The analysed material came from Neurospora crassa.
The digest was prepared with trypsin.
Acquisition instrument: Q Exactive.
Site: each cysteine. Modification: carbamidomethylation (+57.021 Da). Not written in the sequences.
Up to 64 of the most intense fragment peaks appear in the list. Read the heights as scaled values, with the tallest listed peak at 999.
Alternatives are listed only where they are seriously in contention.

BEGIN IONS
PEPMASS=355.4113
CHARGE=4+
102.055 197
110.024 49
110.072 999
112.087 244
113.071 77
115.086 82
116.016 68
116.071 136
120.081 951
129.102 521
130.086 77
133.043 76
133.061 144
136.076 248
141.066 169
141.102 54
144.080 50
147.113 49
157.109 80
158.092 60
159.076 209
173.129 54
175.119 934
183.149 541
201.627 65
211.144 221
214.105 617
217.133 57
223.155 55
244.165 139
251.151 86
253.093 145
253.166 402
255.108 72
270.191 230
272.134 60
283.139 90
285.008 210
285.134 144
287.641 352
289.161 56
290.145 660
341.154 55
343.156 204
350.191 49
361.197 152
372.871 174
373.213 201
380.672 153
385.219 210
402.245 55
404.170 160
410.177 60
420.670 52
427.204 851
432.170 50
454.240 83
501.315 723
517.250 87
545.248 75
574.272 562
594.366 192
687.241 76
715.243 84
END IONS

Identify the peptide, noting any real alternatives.
LRDCNGEFHDR - 99%

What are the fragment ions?
110.07 immonium H, 120.08 immonium F, 175.12 y1, 427.20 y3, 290.15 y2, 214.11 y3^2, 574.27 y4, 253.17 b2-NH3, 287.64 y4^2, 112.09 immonium R-NH3, 270.19 b2, 385.22 b3, 343.16 y5-H2O^2, 102.06 immonium E, 380.67 y6^2, 253.09 internal HD, 285.13 internal FH, 517.25 a4, 157.11 y1-H2O, 133.04 immonium C(cam), 545.25 b4, 272.13 y2-H2O, 410.18 y3-NH3, 158.09 y1-NH3

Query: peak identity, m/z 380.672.
The signal at m/z 380.672 is annotated y6^2: the last 6 residues (GEFHDR), charge 2+.

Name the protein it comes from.
Cyanovirin-N homolog (NCU05495, Q7S6U4), residues 82 to 92.

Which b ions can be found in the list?
b2, b3 and b4.